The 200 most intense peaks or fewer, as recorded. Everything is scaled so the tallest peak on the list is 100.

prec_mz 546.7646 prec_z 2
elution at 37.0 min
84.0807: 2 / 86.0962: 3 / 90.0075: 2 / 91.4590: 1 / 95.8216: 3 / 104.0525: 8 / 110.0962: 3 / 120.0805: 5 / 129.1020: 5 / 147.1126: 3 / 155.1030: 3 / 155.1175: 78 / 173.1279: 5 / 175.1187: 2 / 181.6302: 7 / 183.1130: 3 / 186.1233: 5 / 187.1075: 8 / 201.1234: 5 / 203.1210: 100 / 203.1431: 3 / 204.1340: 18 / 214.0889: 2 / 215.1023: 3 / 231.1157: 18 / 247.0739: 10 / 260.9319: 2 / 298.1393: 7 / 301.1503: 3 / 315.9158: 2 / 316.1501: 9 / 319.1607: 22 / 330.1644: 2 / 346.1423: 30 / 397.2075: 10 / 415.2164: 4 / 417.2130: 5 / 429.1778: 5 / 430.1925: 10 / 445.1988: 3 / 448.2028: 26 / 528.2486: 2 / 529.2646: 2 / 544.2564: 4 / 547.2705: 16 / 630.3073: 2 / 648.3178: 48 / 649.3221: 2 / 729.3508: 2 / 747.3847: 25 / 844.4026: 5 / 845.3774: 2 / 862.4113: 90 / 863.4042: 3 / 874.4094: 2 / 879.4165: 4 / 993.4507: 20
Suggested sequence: VMDVTVEDGK (near certain, 99%)
PTMs: none
Calculated monoisotopic mass: 1091.5169 Da
Precursor mass error: -2.0 ppm
Share of listed intensity explained: 73%
Precursor neutral mass: 1091.515 Da
Stretches of unproven order: T5-V6
Ions assigned:
84.0807	immonium K-NH3
104.0525	immonium M
129.1020	y_1-H2O
147.1126	y_1
173.1279	int(VT-CO)
183.1130	int(VT-H2O)
186.1233	y_2-H2O
187.1075	y_2-NH3
201.1234	int(VT)
203.1210	a_2
204.1340	y_2
215.1023	int(DV)
231.1157	b_2
247.0739	int(MD)
301.1503	y_3-H2O
316.1501	y_6-NH3++
319.1607	y_3
330.1644	int(TVE)
346.1423	b_3
415.2164	int(DVTV)
430.1925	y_4-H2O
448.2028	y_4
528.2486	b_5-H2O
529.2646	y_5-H2O
630.3073	y_6-H2O
648.3178	y_6
649.3221	y_6 isotope
747.3847	y_7
844.4026	y_8-H2O
862.4113	y_8
993.4507	y_9

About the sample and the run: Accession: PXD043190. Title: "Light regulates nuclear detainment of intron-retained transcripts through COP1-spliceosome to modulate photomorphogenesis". Sampled organism(s): Arabidopsis thaliana. Recorded for this sample: genotype: DCS1 overexpression (YFP tag); treatment: immunoprecipitation bait DCS1 (YFP tag). The enzyme used for digestion was trypsin. MS2 spectra: HCD, acquired on Orbitrap Fusion.